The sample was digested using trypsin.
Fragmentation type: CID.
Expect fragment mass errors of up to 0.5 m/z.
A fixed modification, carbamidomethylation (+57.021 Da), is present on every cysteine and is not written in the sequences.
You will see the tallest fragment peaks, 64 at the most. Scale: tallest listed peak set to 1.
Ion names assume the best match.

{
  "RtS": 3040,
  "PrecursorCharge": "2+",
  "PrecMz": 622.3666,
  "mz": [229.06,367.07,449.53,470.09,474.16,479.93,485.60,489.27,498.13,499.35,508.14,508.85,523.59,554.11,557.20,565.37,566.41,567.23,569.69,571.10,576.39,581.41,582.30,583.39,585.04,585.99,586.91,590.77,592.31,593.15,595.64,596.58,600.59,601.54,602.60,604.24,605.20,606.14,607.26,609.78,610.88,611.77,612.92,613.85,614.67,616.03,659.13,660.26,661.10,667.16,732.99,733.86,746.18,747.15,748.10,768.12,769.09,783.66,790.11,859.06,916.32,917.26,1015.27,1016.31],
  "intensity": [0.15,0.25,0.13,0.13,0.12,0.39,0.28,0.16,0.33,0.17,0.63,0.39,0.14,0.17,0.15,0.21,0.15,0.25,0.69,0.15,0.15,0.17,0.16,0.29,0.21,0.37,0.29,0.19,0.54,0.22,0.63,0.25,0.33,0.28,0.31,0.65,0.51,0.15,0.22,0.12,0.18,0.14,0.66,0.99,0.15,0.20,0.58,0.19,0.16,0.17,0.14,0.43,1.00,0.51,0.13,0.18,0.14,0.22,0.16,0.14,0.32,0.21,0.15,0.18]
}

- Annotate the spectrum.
  y4 at 474.16; y6 +GQ at 659.13; y7 +S at 746.18; y9 +GL at 916.32; y10 +V at 1015.27; y10++ at 508.14; b2 +EV at 229.06; b5 +VGL at 498.13; b4-H2O at 367.07; a5 at 470.09; parent-H2O++ at 612.92; y6 isotope at 660.26; y7 isotope at 747.15; y9 isotope at 917.26

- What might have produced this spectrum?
  EVVGLSGQTLLK, 99%

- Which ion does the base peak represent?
  The m/z 746.18 peak is y7, meaning the last 7 residues (SGQTLLK), charge 1+.

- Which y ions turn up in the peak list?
  y4, y6, y7, y9 and y10.

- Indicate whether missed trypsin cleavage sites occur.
  Missed sites: 0.

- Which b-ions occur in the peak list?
  b2 and b5.